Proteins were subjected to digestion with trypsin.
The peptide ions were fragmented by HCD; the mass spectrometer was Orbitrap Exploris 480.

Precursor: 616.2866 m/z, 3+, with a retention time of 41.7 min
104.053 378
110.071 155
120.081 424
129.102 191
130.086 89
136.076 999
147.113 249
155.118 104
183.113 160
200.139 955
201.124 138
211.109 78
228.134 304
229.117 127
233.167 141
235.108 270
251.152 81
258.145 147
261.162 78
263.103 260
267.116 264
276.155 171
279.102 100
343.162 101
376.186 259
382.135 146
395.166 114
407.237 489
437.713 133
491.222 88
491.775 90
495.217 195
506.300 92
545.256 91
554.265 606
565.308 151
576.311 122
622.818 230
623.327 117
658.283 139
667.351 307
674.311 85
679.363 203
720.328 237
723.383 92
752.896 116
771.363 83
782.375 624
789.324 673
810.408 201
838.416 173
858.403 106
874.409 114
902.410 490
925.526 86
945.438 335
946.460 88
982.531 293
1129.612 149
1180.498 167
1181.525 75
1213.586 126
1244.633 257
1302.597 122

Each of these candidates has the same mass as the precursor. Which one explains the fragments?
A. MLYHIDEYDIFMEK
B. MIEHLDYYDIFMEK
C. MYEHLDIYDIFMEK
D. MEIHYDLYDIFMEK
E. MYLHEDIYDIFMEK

Candidate E: MYLHEDIYDIFMEK. b and y ions with a match: 12 for A, 9 for B, 11 for C, 11 for D and 14 for E.

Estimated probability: 0.99
Annotated peaks:
104.053,Imm-M
110.071,Imm-H
120.081,Imm-F
129.102,y1-H2O
130.086,y1-NH3
136.076,Imm-Y
147.113,y1
201.124,internal DI-CO
229.117,internal DI
233.167,internal IF-CO
251.152,internal LH
258.145,y2-H2O
261.162,internal IF
267.116,a2
276.155,y2
376.186,internal DIF
382.135,internal HED
395.166,b6 2+
495.217,internal LHED
545.256,b4
554.265,y4
667.351,y5
720.328,y11 2+
782.375,y6
789.324,b6
858.403,y13 2+
874.409,a7
902.410,b7
945.438,y7
1180.498,b9
1302.597,y10
Likely interfering peptide: NLDFIDFGSGFKVPYK (3+, m/z 616.32): b2 228.134, b3 343.162, y4 506.300, y9 982.531, y11 1244.633